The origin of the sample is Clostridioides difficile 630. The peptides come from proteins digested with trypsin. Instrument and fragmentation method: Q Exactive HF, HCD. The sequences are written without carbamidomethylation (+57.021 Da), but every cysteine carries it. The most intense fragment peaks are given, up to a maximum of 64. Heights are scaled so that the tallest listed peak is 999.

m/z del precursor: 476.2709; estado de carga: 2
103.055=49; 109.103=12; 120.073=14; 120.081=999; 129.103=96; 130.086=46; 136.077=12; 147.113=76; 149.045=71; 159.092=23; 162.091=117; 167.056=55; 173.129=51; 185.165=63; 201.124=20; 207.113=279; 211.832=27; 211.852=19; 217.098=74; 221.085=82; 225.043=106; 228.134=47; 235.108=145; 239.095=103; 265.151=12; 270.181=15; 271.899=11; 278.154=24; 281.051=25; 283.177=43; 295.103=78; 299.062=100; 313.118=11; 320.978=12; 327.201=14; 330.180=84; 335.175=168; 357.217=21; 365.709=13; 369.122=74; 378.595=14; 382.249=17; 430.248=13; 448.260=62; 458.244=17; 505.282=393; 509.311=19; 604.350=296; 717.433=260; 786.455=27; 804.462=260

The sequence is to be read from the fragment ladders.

The precursor sits at m/z 476.2709 with charge 2+, so the neutral mass is 950.527 Da.

From the C-terminus, the y series, with water plus one proton (19.018) as its origin:
y1 147.113: +128.095 = K
y2 278.154: +131.041 = M
y3 335.175: +57.021 = G
y4 448.260: +113.085 = L/I
y5 505.282: +57.022 = G
y6 604.350: +99.068 = V
y7 717.433: +113.083 = L/I
y8 804.462: +87.029 = S
From the last y ion to the intact peptide (MH+): 147.07 = F

It matches FSLVGLGMK, which is 950.526 Da by calculation. Note that the steps do not separate L from I.

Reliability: 0.99
Peak assignments: 120.081 = immonium F, 129.103 = y1-H2O, 130.086 = y1-NH3, 147.113 = y1, 173.129 = internal-SL-CO, 201.124 = internal-SL, 207.113 = a2, 217.098 = b2-H2O, 228.134 = internal-GLG, 235.108 = b2, 270.181 = internal-LVG, 278.154 = y2, 327.201 = internal-VGLG, 330.180 = b3-H2O, 335.175 = y3, 357.217 = internal-SLVG, 430.248 = y4-H2O, 448.260 = y4, 505.282 = y5, 604.350 = y6, 717.433 = y7, 786.455 = y8-H2O, 804.462 = y8